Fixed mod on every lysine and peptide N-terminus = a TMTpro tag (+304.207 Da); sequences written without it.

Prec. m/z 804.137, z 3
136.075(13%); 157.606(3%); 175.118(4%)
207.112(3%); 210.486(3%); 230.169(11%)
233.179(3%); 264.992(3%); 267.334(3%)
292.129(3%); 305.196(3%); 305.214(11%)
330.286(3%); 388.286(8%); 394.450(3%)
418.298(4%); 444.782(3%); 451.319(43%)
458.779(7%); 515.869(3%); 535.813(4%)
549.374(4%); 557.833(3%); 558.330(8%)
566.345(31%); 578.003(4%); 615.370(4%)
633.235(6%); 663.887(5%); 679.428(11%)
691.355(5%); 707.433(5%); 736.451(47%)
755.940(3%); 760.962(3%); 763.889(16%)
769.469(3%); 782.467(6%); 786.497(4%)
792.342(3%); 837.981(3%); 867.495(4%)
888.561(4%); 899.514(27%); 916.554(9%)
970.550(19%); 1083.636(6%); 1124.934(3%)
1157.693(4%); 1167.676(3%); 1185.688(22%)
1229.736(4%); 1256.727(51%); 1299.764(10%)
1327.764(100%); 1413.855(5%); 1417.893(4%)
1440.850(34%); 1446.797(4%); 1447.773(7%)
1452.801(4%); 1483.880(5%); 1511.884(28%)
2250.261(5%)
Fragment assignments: 451.319 y1, 566.345 y2, 679.428 y3, 736.451 y4, 899.514 y5, 970.550 y6, 1083.636 y7, 916.554 b5, 458.779 b5^2, 557.833 b7^2, 1185.688 b8, 1256.727 b9, 1327.764 b10, 1440.850 b11, 1511.884 b12, 837.981 b13^2, 1167.676 b8-H2O, 888.561 a5, 1157.693 a8, 1299.764 a10, 1483.880 a12, 292.129 internal AYG, 136.075 imm. Y, 305.214 tag ion
Candidates:
1) RVINEPTAAALAYGLDK [very high, 99%]
PTMs: only the fixed ones; Formula: C96[13C]14H182N24[15N]4O31; Calculated mass: 2409.3877 Da; Source protein: Stress-70 protein, mitochondrial (Hspa9, P38647)

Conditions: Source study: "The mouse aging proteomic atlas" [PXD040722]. Taxonomy: Mus musculus. Enzymatic digestion was performed using trypsin. Instrument of acquisition: Orbitrap Fusion Lumos.